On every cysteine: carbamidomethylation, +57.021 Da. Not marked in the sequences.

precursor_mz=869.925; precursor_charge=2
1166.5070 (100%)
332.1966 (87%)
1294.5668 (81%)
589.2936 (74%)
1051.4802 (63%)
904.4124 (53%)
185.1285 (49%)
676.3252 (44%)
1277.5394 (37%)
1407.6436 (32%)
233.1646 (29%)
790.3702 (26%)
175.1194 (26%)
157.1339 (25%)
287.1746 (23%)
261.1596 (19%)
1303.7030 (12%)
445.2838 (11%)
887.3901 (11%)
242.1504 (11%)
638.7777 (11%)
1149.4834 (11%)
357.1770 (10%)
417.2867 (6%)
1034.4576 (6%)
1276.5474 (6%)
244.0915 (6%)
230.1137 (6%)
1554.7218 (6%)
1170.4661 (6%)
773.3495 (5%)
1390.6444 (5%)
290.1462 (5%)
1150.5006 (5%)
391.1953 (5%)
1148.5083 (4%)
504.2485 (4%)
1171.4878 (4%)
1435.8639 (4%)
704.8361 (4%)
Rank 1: ALFLQDFNNSPTTDR
How sure: 99%
Competing matches: nothing close
PTMs: none; Elemental formula: C76H115N21O26; Theoretical neutral mass: 1737.8322 Da; Matched intensity: 92%; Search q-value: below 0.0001; Protein match: Outer membrane receptor for transport of vitamin B12, E colicins, and bacteriophage BF23 (btuB, Q6MHH3); Protein positions: 225-239; Order taken from the database: A1-L2, P11-T12
Peaks accounted for:
a2 157.1339
y1 175.1194
b2 185.1285
LF-CO internal 233.1646
LQ internal 242.1504
QD internal 244.0915
LF internal 261.1596
y2 290.1462
b3 332.1966
LQD internal 357.1770
y3 391.1953
a4 417.2867
b4 445.2838
FLQD internal 504.2485
y5 589.2936
y11-H2O^2 638.7777
y6 676.3252
y7-NH3 773.3495
y7 790.3702
y8-NH3 887.3901
y8 904.4124
y9-NH3 1034.4576
y9 1051.4802
y10-NH3 1149.4834
y10 1166.5070
y11-H2O 1276.5474
y11-NH3 1277.5394
y11 1294.5668
y12 1407.6436
y13 1554.7218

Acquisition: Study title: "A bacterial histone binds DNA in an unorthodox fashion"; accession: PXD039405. Experimental condition: organism: Bdellovibrio bacteriovorus; material: cells; extract: whole cell extract; method: Q Exactive, HCD, 120 min gradient. Digested with trypsin. The experiment used HCD for fragmentation.